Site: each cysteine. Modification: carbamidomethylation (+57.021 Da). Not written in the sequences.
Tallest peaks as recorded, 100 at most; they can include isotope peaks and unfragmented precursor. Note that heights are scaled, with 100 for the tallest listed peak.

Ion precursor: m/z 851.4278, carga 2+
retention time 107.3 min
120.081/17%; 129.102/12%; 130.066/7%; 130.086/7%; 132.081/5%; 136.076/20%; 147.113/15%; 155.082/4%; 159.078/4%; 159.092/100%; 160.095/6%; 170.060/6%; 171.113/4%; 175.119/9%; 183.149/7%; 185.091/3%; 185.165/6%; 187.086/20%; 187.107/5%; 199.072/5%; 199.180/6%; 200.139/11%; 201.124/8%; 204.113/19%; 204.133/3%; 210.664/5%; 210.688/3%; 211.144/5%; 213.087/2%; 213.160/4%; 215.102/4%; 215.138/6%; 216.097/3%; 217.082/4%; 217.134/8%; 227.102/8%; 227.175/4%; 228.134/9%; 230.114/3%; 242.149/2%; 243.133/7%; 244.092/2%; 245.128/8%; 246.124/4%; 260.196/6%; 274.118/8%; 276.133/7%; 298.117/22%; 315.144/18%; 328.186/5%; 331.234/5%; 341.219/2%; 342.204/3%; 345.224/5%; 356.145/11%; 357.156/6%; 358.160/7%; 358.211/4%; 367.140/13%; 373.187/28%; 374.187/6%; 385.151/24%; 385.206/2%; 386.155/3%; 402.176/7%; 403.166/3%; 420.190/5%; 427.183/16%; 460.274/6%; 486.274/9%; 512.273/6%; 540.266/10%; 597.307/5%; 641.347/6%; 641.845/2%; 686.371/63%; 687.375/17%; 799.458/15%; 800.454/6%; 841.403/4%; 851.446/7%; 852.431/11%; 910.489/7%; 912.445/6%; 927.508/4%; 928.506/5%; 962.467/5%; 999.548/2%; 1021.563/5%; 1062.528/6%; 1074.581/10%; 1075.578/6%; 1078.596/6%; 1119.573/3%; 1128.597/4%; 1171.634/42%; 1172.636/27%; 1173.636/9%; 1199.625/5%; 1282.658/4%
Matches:
1) ESWQPFQIPEEALK [0.50]
2) ESWQPFQLPEEALK [0.50]
I/L variants: identical fragment masses.
Observed mass: 1700.841 Da
Fragment annotation for the first candidate:
147.113  y1
260.196  y2
331.234  y3
460.274  y4
686.371  y6
799.458  y7
927.508  y8
1074.581  y9
1171.634  y10
217.082  b2
129.102  y1-18
130.086  y1-17
910.489  y8-17
1282.658  y11-17
641.347  y11-18(2+)
199.072  b2-18
385.151  b3-18
356.145  internal PEE
373.187  internal QPF
402.176  internal SWQ
427.183  internal PEEA
486.274  internal PFQI
540.266  internal PEEAL
120.081  imm(F)
159.092  imm(W)
160.095  imm(W)+i
374.187  internal QPF+i
386.155  b3-18+i
641.845  y11-18(2+)+i
687.375  y6+i
1075.578  y9+i
1172.636  y10+i
1173.636  y10+2i

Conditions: Conditions of this sample: organism: human gut metagenome; material: feces. The peptides result from digestion with trypsin. Instrument for these spectra: Q Exactive HF.